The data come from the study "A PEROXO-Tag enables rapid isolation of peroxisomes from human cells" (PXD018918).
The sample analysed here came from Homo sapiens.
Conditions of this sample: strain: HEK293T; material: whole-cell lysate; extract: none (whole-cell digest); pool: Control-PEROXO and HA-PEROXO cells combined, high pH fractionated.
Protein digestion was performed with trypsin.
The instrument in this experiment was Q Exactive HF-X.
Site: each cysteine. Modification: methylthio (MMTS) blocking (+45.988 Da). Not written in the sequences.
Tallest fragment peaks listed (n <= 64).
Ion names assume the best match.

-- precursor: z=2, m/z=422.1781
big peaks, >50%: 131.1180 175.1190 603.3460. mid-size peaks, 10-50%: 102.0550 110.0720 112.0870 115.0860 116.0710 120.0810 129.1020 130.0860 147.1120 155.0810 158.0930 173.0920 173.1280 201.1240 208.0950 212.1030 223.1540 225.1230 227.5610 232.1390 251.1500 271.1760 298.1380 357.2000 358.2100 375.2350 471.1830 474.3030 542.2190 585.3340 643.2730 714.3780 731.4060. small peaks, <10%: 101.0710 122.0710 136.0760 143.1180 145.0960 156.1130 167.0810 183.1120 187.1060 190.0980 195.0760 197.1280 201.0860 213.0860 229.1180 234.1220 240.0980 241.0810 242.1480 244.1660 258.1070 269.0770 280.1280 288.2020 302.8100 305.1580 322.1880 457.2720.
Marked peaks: 175.1190 y1; 322.1880 y2; 471.1830 y3; 542.2190 y4; 643.2730 y5; 201.0860 b2; 158.0930 y1-NH3; 305.1580 y2-NH3; 173.0920 a2; 102.0550 imm. E; 112.0870 imm. R-NH3; 120.0810 imm. F
Sequence: AETACFR
Confidence: 95%
Theoretical neutral mass: 842.3415 Da
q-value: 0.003